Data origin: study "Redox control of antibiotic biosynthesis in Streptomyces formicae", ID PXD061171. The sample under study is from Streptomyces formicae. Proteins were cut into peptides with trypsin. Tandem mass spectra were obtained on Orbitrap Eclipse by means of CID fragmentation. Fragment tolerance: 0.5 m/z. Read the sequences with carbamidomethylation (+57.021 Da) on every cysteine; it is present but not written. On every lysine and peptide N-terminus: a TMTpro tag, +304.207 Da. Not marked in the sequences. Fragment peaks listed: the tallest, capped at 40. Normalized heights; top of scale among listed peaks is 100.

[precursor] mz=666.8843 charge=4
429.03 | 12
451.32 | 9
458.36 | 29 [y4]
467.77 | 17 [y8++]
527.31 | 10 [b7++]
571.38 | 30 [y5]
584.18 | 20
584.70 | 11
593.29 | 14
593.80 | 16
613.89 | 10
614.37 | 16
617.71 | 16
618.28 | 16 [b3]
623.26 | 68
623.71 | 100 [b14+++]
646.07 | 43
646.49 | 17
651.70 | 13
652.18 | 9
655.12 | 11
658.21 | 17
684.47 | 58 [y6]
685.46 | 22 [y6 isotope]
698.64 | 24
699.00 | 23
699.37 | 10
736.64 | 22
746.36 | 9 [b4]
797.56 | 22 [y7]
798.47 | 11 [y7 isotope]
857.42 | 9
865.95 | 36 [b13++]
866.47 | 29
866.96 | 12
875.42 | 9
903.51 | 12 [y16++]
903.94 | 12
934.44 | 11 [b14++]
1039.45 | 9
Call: EALQLGHNYIGTEHILLGLIR (0.99)
Modifications: only the fixed ones | Chemical formula: C115[13C]7H199N31[15N]2O33 | Calculated monoisotopic mass: 2663.5084 Da | Measured neutral mass: 2663.508 Da | Stretches of unproven order: E1-L3, G6-H7, N8-E13, G18-R21